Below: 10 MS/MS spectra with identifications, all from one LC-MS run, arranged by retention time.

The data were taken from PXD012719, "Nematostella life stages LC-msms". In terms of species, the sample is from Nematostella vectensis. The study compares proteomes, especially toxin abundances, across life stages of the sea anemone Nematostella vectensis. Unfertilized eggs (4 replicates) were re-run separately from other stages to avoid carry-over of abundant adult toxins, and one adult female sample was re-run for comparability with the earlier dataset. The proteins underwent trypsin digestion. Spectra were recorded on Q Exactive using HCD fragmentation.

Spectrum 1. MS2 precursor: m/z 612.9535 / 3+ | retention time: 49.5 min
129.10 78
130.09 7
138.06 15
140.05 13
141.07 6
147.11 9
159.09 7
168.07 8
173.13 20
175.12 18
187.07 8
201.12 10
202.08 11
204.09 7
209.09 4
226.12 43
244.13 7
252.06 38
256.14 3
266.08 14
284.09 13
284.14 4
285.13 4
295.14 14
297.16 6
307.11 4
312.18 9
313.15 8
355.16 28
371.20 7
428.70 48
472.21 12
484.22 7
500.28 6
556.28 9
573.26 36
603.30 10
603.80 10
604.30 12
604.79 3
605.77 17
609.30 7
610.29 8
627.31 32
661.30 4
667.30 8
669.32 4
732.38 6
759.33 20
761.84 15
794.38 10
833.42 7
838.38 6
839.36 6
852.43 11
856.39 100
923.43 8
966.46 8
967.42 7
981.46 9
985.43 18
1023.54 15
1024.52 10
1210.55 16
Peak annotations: 175.12: y1, 312.18: y2, 472.21: y3, 573.26: y4, 759.33: y5, 856.39: y6, 428.70: y6++, 985.43: y7, 1210.55: y9, 605.77: y9++, 761.84: y12++, 187.07: b2, 627.31: b6, 852.43: b8, 981.46: b9, 838.38: y6-H2O, 839.36: y6-NH3, 967.42: y7-H2O, 484.22: y7-H2O++, 297.16: b3-H2O, 609.30: b6-H2O, 226.12: int QP, 244.13: int DK, 256.14: int PW-CO, 284.14: int PW, 295.14: int PSQ-H2O, 313.15: int PSQ, 355.16: int PQE, 667.30: int PSQPQE, 159.09: immonium W
Ranking:
1. ADKPSQPQEPWTC[+57.0215]HR | confident, 99%
Mods: carbamidomethylation on C13
Monoisotopic mass: 1835.8373 Da
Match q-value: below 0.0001
Protein match: Protein wntless (NEMVEDRAFT_v1g100430, A7S129)
Precursor neutral mass: 1835.839 Da

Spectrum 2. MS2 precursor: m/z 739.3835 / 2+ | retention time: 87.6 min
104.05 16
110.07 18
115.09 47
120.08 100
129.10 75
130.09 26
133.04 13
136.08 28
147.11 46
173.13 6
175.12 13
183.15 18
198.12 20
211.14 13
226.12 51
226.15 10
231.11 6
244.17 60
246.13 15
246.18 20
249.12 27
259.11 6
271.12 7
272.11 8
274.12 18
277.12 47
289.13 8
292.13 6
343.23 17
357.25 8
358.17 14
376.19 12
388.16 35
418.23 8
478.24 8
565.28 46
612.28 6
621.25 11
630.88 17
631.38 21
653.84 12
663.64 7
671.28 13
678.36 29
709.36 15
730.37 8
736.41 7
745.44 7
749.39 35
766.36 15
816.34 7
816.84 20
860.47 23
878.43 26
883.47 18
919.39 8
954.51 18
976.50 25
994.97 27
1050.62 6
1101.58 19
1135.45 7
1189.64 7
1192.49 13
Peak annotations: 147.11: y1, 246.18: y2, 418.23: y4, 745.44: y7, 860.47: y8, 1189.64: y11, 289.13: b2, 129.10: y1-H2O, 130.09: y1-NH3, 271.12: b2-H2O, 272.11: b2-NH3, 133.04: a1, 730.37: p-H2O++
Ranking:
1. C[+57.0215]KDTIDTILGDVK | fairly confident, 90%
Mods: carbamidomethylation on C1
Monoisotopic mass: 1476.7494 Da
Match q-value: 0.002
Protein match: Trans-1,2-dihydrobenzene-1,2-diol dehydrogenase (NEMVEDRAFT_v1g172894, A7SPL2)
Precursor neutral mass: 1476.752 Da

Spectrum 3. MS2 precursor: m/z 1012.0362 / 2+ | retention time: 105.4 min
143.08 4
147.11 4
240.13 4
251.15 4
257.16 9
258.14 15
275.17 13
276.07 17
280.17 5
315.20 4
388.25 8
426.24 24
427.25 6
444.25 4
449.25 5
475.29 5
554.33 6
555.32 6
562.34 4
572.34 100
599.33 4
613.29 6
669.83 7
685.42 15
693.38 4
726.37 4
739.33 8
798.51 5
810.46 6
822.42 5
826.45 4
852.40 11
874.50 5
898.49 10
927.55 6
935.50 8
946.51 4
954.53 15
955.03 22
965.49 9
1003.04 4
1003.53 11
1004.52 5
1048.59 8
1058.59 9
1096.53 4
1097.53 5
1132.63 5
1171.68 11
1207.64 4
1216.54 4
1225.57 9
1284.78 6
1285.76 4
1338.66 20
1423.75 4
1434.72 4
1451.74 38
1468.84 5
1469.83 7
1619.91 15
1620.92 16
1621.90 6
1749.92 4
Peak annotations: 147.11: y1, 275.17: y2, 388.25: y3, 475.29: y4, 572.34: y5, 685.42: y6, 798.51: y7, 927.55: y8, 1058.59: y9, 1171.68: y10, 1619.91: y14, 810.46: y14++, 874.50: y15++, 954.53: y16++, 276.07: b2, 739.33: b6, 852.40: b7, 965.49: b8, 1096.53: b9, 1225.57: b10, 613.29: b10++, 1338.66: b11, 669.83: b11++, 1451.74: b12, 726.37: b12++, 257.16: y2-H2O, 258.14: y2-NH3, 554.33: y5-H2O, 555.32: y5-NH3, 1434.72: b12-NH3, 1423.75: a12, 1003.04: p-H2O++, 1003.53: p-NH3++, 251.15: int HL, 426.24: int PSLQ, 449.25: int PTHL, 562.34: int PTHLL, 693.38: int PTHLLM, 955.03: y16++ M+1, 1097.53: b9 M+1, 1620.92: y14 M+1
Ranking:
1. DC[+57.0215]KPTHLLMEIIPSLQK | confident, 99%
Mods: carbamidomethylation on C2
Monoisotopic mass: 2022.0642 Da
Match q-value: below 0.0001
Protein match: D-3-phosphoglycerate dehydrogenase (NEMVEDRAFT_v1g170150, A7SFV8)
Precursor neutral mass: 2022.058 Da

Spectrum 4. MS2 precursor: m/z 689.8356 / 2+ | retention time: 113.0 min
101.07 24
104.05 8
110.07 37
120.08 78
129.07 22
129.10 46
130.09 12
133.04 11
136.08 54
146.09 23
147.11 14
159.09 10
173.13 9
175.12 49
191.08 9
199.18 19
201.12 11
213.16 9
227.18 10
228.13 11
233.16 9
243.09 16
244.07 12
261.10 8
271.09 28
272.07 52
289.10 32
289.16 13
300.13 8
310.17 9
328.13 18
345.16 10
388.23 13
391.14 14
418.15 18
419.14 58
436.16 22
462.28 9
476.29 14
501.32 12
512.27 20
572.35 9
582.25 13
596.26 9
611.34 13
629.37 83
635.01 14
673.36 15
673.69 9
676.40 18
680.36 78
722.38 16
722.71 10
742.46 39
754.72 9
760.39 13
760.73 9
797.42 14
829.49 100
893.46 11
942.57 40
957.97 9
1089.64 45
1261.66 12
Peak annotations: 147.11: y1, 310.17: y2, 512.27: y4, 611.34: y5, 797.42: y6, 582.25: b5, 129.10: y1-H2O, 130.09: y1-NH3, 101.07: immonium Q, 136.08: immonium Y, 159.09: immonium W
Ranking:
1. [-17.0265]-QDLNQWVTTYK | fairly confident, 90%
Mods: cyclisation to pyroglutamate on the N-terminus
Monoisotopic mass: 1377.6565 Da
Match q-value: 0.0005
Precursor neutral mass: 1377.657 Da
Looks chimeric with: QC[+57.0215]FLSLGALVNR, 2+, precursor 689.37. Ions: 175.12: y1, 289.10: b2, 289.16: y2, 388.23: y3, 436.16: b3, 501.32: y4, 572.35: y5, 629.37: y6, 742.46: y7, 829.49: y8, 942.57: y9, 1089.64: y10

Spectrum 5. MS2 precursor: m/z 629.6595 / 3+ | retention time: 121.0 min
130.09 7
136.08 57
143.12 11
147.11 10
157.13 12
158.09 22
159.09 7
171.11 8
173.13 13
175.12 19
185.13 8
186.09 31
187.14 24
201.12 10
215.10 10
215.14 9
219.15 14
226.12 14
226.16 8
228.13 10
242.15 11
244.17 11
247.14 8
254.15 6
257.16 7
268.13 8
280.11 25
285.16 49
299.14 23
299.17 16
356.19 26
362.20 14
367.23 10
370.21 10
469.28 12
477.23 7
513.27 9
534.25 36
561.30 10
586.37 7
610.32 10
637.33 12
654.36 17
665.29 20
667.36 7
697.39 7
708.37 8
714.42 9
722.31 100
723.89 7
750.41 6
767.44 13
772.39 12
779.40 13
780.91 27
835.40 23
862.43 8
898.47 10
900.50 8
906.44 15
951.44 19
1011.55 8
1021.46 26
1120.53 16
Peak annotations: 147.11: y1, 362.20: y3, 477.23: y4, 534.25: y5, 665.29: y6, 722.31: y7, 835.40: y8, 906.44: y9, 1021.46: y10, 1120.53: y11, 186.09: b2, 285.16: b3, 356.19: b4, 469.28: b5, 654.36: b8, 767.44: b9, 130.09: y1-NH3, 268.13: b3-NH3, 637.33: b8-NH3, 750.41: b9-NH3, 158.09: a2, 257.16: a3, 143.12: int AV-CO, 157.13: int AI-CO, 171.11: int AV, 185.13: int AI, 215.10: int VD, 242.15: int AVA, 299.17: int IGAG
Ranking:
1. NAVAIGAGIVDALGMGDNTK | confident, 99%
Mods: none
Monoisotopic mass: 1885.9568 Da
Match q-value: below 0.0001
Protein match: Glycerol-3-phosphate dehydrogenase [NAD(+)] (NEMVEDRAFT_v1g211642, A7SFV6)
Precursor neutral mass: 1885.957 Da

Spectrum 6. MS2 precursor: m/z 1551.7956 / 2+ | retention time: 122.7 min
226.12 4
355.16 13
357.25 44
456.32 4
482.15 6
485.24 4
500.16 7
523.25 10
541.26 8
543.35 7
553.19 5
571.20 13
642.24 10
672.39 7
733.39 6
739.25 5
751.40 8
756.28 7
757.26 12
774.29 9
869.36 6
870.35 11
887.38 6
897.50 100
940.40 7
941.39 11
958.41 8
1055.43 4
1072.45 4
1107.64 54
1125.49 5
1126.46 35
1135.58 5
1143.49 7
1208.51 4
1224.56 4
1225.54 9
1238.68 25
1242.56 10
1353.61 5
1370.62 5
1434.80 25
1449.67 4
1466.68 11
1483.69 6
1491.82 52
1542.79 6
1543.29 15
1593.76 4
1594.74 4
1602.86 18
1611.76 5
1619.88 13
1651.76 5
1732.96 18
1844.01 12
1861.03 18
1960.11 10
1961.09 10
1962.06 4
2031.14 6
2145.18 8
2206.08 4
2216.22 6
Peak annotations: 357.25: y3, 456.32: y4, 543.35: y5, 672.39: y6, 897.50: y8, 1107.64: y10, 1238.68: y11, 1434.80: y13, 1491.82: y14, 1619.88: y15, 1732.96: y16, 1861.03: y17, 2031.14: y19, 2145.18: y20, 2216.22: y21, 774.29: b8, 887.38: b9, 958.41: b10, 1072.45: b11, 1143.49: b12, 1242.56: b13, 1370.62: b14, 1483.69: b15, 1611.76: b16, 2206.08: b22, 1602.86: y15-NH3, 1844.01: y17-NH3, 500.16: b5-NH3, 571.20: b6-NH3, 642.24: b7-NH3, 756.28: b8-H2O, 757.26: b8-NH3, 869.36: b9-H2O, 870.35: b9-NH3, 940.40: b10-H2O, 941.39: b10-NH3, 1055.43: b11-NH3, 1125.49: b12-H2O, 1126.46: b12-NH3, 1224.56: b13-H2O, 1225.54: b13-NH3, 1466.68: b15-NH3, 1593.76: b16-H2O, 1594.74: b16-NH3, 1651.76: b17-NH3, 1542.79: p-H2O++, 1543.29: p-NH3++, 226.12: int PQ, 355.16: int PQE, 541.26: int PQESV
Ranking:
1. QGDSEAADLANAVQLQGPVMPIPQESVPIK | confident, 99%
Mods: none
Monoisotopic mass: 3101.5703 Da
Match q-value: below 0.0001
Protein match: 60S ribosomal protein L13 (NEMVEDRAFT_v1g242697, A7S405)
Precursor neutral mass: 3101.577 Da

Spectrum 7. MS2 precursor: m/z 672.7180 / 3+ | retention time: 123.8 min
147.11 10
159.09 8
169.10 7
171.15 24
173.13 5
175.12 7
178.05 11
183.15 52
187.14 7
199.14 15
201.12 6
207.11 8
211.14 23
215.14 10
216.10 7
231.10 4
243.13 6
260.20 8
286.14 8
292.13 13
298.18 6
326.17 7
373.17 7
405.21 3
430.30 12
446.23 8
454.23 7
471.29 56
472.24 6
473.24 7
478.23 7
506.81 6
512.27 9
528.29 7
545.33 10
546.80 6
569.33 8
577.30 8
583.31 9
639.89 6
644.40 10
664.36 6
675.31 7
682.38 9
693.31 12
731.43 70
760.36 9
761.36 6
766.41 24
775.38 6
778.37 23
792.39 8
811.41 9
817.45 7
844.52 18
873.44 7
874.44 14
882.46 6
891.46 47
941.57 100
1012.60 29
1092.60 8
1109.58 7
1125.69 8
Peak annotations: 147.11: y1, 260.20: y2, 430.30: y4, 545.33: y5, 644.40: y6, 731.43: y7, 844.52: y8, 941.57: y9, 471.29: y9++, 1012.60: y10, 506.81: y10++, 1125.69: y11, 199.14: b2, 577.30: b5, 778.37: b7, 891.46: b8, 760.36: b7-H2O, 873.44: b8-H2O, 171.15: a2, 169.10: int AP, 173.13: int IS-CO, 183.15: int PI-CO, 201.12: int IS, 211.14: int PI, 216.10: int SQ, 286.14: int VDA, 292.13: int QY, 298.18: int PIS, 373.17: int SVDA, 478.23: int VSQY, 512.27: int PISVD, 583.31: int PISVDA
Ranking:
1. VVSQYSNLLAPISVDAVLK | confident, 99%
Mods: none
Monoisotopic mass: 2015.1303 Da
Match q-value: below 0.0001
Protein match: T-complex protein 1 subunit delta (NEMVEDRAFT_v1g176357, A7T288)
Precursor neutral mass: 2015.132 Da

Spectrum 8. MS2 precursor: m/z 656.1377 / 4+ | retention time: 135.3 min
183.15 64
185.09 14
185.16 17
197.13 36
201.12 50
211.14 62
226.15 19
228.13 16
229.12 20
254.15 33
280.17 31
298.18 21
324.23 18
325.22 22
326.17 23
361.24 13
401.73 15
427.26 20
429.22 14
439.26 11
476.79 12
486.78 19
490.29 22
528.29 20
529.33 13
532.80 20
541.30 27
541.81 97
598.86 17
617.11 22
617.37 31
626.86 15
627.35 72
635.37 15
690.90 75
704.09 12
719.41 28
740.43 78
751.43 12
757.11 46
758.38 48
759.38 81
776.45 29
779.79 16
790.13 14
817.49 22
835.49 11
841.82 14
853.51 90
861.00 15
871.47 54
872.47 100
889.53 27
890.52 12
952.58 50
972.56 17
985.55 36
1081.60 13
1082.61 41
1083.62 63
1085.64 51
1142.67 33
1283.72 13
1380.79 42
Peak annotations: 361.24: y3, 490.29: y4, 627.35: y5, 740.43: y6, 853.51: y7, 427.26: y7++, 952.58: y8, 476.79: y8++, 1083.62: y9, 598.86: y10++, 1283.72: y11, 1380.79: y12, 690.90: y12++, 861.00: y16++, 719.41: y20+++, 757.11: y21+++, 790.13: y22+++, 617.11: y23++++, 254.15: b3, 835.49: b17++, 226.15: a3, 228.13: int GIG, 280.17: int IPS-H2O, 298.18: int IPS, 429.22: int PSLM, 617.37: y23++++ M+1
Ranking:
1. VGPVLAINHGIGIPSLMVILHETLK | confident, 99%
Mods: none
Monoisotopic mass: 2620.5138 Da
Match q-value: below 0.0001
Protein match: Nucleoside phosphorylase domain-containing protein (NEMVEDRAFT_v1g241497, A7RY71)
Precursor neutral mass: 2620.522 Da
Looks chimeric with: DLPLLTSTFFR, 2+, precursor 655.36. Ions: 229.12: b2, 326.17: b3, 439.26: b4, 758.38: y6, 871.47: y7, 1081.60: y9

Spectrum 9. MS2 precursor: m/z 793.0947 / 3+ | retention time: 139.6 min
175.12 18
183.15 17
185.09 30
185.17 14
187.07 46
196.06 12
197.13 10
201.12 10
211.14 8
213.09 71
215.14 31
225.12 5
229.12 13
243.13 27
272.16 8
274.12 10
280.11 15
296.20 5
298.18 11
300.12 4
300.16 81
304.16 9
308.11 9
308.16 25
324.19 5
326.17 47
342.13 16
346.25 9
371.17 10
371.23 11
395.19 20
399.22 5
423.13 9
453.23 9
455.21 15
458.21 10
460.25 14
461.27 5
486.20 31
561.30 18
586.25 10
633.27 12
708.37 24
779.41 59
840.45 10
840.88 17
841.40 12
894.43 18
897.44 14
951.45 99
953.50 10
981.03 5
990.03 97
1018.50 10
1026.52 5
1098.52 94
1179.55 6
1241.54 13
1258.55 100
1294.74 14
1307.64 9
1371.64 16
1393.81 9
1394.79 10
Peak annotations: 346.25: y3, 840.45: y7, 1294.74: y11, 1393.81: y12, 990.03: y17++, 187.07: b2, 300.16: b3, 399.22: b4, 981.03: y17-H2O++, 272.16: a3, 371.23: a4, 342.13: int PDE, 455.21: int PDEL, 586.25: int PDELM
Ranking:
1. GELVPDELMVDLILHELDAKK | fairly confident, 90%
Mods: none
Monoisotopic mass: 2376.2610 Da
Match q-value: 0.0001
Protein match: GTP:AMP phosphotransferase, mitochondrial (NEMVEDRAFT_v1g184404, A7S170)
Precursor neutral mass: 2376.262 Da

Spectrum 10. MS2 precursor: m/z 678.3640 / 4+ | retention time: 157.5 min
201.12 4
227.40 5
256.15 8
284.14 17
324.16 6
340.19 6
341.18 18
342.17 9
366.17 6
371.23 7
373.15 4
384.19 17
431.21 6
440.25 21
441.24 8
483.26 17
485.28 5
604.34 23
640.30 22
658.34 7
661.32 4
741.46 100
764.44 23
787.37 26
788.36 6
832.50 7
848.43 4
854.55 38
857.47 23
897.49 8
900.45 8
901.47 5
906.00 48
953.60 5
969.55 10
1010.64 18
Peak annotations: 832.50: y8, 969.55: y9, 485.28: y9++, 764.44: y14++, 857.47: y15++, 906.00: y16++, 604.34: y16+++, 640.30: b6, 787.37: b7, 900.45: b8, 897.49: y16-NH3++, 340.19: int PIE, 431.21: int PWF, 658.34: int PWFLN
Ranking:
1. QGDPIEFLPWFLNALHTALNGTKK | fairly confident, 90%
Mods: none
Monoisotopic mass: 2709.4279 Da
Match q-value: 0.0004
Protein match: Ubiquitin carboxyl-terminal hydrolase 39 (NEMVEDRAFT_v1g93567, A7RU34)
Precursor neutral mass: 2709.427 Da